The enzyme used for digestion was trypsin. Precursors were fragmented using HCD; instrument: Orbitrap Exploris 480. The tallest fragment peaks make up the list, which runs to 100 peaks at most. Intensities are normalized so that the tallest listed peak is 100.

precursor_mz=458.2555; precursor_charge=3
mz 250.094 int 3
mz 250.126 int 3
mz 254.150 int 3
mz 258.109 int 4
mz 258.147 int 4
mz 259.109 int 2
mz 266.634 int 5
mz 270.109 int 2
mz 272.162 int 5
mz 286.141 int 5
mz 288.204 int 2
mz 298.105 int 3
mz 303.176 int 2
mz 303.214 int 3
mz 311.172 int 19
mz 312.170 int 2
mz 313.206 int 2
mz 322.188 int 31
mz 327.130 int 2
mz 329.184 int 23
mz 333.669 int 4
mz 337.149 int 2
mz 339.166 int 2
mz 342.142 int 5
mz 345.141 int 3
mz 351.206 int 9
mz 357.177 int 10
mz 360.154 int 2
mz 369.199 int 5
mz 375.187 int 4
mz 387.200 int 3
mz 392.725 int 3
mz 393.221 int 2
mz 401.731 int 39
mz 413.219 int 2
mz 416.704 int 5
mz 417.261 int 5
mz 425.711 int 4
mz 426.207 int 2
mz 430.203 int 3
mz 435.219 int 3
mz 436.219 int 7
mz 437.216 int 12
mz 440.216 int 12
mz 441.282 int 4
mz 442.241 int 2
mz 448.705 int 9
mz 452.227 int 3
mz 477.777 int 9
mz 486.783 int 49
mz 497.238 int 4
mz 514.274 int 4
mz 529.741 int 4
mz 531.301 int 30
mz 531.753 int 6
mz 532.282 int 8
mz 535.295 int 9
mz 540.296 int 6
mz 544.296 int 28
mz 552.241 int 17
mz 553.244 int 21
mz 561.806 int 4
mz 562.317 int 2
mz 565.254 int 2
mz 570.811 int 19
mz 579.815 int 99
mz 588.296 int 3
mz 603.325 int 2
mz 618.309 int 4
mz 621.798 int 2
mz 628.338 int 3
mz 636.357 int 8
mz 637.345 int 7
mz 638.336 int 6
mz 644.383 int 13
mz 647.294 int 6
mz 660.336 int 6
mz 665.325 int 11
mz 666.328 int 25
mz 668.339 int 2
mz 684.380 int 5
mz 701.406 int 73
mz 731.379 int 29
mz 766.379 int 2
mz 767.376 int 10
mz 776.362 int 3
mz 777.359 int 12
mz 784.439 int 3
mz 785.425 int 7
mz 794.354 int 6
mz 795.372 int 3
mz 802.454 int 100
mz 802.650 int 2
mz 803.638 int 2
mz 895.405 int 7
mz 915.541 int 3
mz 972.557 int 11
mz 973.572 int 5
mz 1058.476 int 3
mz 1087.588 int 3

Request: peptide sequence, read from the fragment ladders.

The precursor at m/z 458.2555, charge 3+, has a neutral mass of 1371.745 Da.

We read the y series from the C-terminus, starting from water plus a proton (19.018):
y2 303.214: +284.196 = a gap that may be K + R (this step gives no order)
y3 417.261: +114.047 = N
y4 531.301: +114.040 = N
y5 644.383: +113.082 = L/I
y6 701.406: +57.023 = G
y7 802.454: +101.048 = T
y8 915.541: +113.087 = L/I
y9 972.557: +57.016 = G
y10 1087.588: +115.031 = D
Whole peptide (MH+) minus the last y ion: 285.16 = a gap that may be V + W (this step gives no order)

Partial sequence: <285.16>DGLTGLNN<284.196>. Each L may be isoleucine.

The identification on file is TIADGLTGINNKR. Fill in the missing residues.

The gap of 285.16 is TIA, calculated 285.169.
The gap of 284.196 is KR, calculated 284.196.
Calculated mass 1371.747 Da; observed 1371.745 Da.

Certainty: almost certain, 99%
Marked peaks:
| m/z | ion |
|---|---|
| 254.150 | GLT-H2O internal |
| 272.162 | GLT internal |
| 286.141 | DGL internal |
| 303.214 | y2 |
| 329.184 | GLTG internal |
| 351.206 | y6++ |
| 357.177 | IADG internal |
| 392.725 | y7-H2O++ |
| 393.221 | y7-NH3++ |
| 401.731 | y7++ |
| 417.261 | y3 |
| 440.216 | b5-H2O |
| 477.777 | y9-H2O++ |
| 486.783 | y9++ |
| 514.274 | y4-NH3 |
| 531.301 | y4 |
| 535.295 | y10-H2O++ |
| 544.296 | y10++ |
| 570.811 | y11-H2O++ |
| 579.815 | y11++ |
| 636.357 | y12++ |
| 644.383 | y5 |
| 684.380 | y6-NH3 |
| 701.406 | y6 |
| 784.439 | y7-H2O |
| 785.425 | y7-NH3 |
| 802.454 | y7 |
| 915.541 | y8 |
| 972.557 | y9 |
| 1087.588 | y10 |